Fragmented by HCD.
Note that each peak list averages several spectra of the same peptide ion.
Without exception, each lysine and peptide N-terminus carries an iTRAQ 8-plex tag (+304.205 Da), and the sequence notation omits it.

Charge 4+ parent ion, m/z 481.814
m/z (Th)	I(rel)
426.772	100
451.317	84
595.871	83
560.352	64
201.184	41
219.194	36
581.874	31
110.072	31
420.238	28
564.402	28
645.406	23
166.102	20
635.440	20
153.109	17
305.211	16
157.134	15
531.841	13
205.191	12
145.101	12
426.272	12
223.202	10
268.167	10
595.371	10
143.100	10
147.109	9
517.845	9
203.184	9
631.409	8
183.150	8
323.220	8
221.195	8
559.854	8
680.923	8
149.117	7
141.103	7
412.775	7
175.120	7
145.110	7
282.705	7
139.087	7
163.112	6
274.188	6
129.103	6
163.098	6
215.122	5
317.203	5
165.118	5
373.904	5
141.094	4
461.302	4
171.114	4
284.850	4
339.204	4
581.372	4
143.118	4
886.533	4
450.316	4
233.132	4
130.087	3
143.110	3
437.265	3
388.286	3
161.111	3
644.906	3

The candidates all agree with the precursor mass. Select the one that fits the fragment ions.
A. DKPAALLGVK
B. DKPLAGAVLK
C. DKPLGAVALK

C: DKPLGAVALK.

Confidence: 0.99
Fragment matches: 143.118 is int LG-CO, 171.114 is int LG, 268.167 is int PLG, 274.188 is y2-NH3^2, 282.705 is y2^2, 305.211 is intact tag, 339.204 is int PLGA, 420.238 is b1, 426.772 is b2^2, 451.317 is y1, 531.841 is b4^2, 560.352 is b5^2, 564.402 is y2, 595.871 is b6^2, 635.440 is y3, 645.406 is b7^2, 680.923 is b8^2